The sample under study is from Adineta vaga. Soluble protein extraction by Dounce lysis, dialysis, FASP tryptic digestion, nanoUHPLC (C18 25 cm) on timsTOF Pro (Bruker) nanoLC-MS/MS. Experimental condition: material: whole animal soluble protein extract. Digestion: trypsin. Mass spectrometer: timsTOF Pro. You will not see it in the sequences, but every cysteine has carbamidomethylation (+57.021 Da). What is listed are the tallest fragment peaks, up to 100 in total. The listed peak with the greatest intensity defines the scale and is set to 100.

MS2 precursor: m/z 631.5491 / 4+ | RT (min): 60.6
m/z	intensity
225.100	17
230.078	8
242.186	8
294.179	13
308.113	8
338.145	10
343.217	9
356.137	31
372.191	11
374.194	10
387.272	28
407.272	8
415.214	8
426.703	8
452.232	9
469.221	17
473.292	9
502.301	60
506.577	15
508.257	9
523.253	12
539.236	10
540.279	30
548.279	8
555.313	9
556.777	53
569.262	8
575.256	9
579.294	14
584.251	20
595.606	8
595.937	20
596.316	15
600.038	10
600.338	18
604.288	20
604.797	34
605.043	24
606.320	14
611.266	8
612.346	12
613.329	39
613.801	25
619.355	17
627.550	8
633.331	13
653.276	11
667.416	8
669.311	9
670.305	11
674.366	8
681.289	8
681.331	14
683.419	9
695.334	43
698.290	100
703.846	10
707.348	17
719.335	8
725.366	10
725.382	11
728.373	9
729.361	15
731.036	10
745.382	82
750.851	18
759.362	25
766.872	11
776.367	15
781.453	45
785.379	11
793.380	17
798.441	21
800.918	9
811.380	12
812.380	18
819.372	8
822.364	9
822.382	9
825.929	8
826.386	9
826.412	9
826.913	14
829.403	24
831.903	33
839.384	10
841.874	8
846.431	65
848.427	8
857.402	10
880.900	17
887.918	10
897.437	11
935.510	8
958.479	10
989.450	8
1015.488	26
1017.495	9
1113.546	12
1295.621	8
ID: AHM[+15.9949]IDNIAEHLQQCTDQDIVR (very strong)
Mods: oxidation on M3
Error: +1.2 ppm
Matched intensity: 40%
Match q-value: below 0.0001
Observed mass: 2522.167 Da
Fragment ions: 387.272 y3, 502.301 y4, 745.382 y6, 846.431 y7, 356.137 b3, 469.221 b4, 584.251 b5, 698.290 b6, 811.380 b7, 695.334 b12^2, 759.362 b13^2, 506.577 b13^3, 839.384 b14^2, 612.346 y5-H2O, 613.329 y5-NH3, 829.403 y7-NH3, 415.214 y7-NH3^2, 989.450 y8-NH3, 812.380 y13-H2O^2, 793.380 b7-H2O, 750.851 b13-NH3^2, 880.900 b15-H2O^2, 338.145 int. AEH
Probably mixed in: LKPASGLNPGCDYLLFK (3+, m/z 631.67): 242.186 b2, 294.179 y2, 667.416 b7, 781.453 b8, 798.441 y6, 1015.488 y8